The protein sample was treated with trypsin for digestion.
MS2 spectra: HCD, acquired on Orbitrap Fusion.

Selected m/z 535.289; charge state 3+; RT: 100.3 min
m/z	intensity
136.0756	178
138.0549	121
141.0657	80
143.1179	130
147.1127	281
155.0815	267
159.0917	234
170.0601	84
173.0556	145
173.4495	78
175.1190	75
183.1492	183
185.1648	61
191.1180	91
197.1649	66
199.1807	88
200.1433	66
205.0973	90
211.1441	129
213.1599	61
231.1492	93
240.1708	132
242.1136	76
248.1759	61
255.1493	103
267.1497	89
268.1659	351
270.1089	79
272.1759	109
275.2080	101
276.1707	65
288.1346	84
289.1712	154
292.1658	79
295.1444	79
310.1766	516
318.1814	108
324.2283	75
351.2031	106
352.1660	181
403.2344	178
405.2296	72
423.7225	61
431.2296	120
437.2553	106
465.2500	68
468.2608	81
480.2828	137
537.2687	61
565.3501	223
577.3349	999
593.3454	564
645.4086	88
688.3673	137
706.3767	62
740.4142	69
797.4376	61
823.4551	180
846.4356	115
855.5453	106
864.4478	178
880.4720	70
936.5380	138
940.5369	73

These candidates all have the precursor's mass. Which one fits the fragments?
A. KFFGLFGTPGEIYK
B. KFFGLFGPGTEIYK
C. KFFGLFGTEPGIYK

KFFGLFGTEPGIYK (C).

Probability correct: 99%
Fragment assignments: y5 at 577.3349; b5 at 593.3454; y2 at 310.1766; int PGI at 268.1659; y1 at 147.1127; int PG at 155.0815; a5 at 565.3501; int FFG at 352.1660; y8 at 864.4478; imm Y at 136.0756; y5++ at 289.1712; y6-H2O at 688.3673; y4 at 480.2828; int PGIY at 431.2296; y8-H2O at 846.4356; int FGL at 318.1814; int FG at 205.0973; int FF-CO at 267.1497; y2-H2O at 292.1658; int FF at 295.1444; b3-H2O at 405.2296; b8-H2O at 880.4720; b6 at 740.4142; int FFGL at 465.2500; b2 at 276.1707; y6 at 706.3767; b7 at 797.4376; a2 at 248.1759; y8-H2O++ at 423.7225